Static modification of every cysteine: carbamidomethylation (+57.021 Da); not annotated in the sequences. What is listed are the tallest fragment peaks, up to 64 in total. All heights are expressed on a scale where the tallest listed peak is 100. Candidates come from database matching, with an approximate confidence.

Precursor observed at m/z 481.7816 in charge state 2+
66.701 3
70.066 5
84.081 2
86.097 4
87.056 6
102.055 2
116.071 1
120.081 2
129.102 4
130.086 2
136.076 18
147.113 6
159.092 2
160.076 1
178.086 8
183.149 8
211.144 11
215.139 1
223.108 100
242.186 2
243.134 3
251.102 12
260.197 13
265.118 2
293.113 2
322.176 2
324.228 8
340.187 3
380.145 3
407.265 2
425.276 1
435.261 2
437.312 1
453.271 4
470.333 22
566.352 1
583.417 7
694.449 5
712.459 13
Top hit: SYELPILK
Reliability: very high, 99%
Next best: none close
PTMs: none | Elemental formula: C46H75N9O13 | Calculated mass: 961.5484 Da | Share of listed intensity explained: 90% | Bond coverage: 5 of 7 | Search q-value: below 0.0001 | Protein: Citrate synthase (CCNA_01983, A0A0H3C985) | Position in protein: 13-20 | Observed mass: 961.549 Da | Order taken from the database: S1-Y2, P5-I6
Ions assigned:
147.113,y1 +K
260.197,y2 +L
470.333,y4 +PI
583.417,y5 +L
712.459,y6 +E
251.102,b2 +SY
380.145,b3 +E
129.102,y1-H2O
130.086,y1-NH3
242.186,y2-H2O
694.449,y6-H2O
223.108,a2
183.149,internal LP-CO
211.144,internal LP
215.139,internal EL-CO
243.134,internal EL
265.118,internal YE-CO
293.113,internal YE
322.176,internal ELP-H2O
324.228,internal LPI
340.187,internal ELP
437.312,internal LPIL
453.271,internal ELPI
70.066,Imm-P
84.081,Imm-K-NH3
86.097,Imm-L/I
102.055,Imm-E
136.076,Imm-Y

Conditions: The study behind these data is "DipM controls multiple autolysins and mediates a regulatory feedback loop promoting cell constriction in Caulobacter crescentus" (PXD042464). Sample organism: Caulobacter vibrioides. The sample: strain: NA1000 derivative; material: cells; extract: anti-FLAG co-immunoprecipitation after formaldehyde crosslinking. Proteolytic enzyme: trypsin. Precursors were fragmented using HCD; instrument: Q Exactive Plus.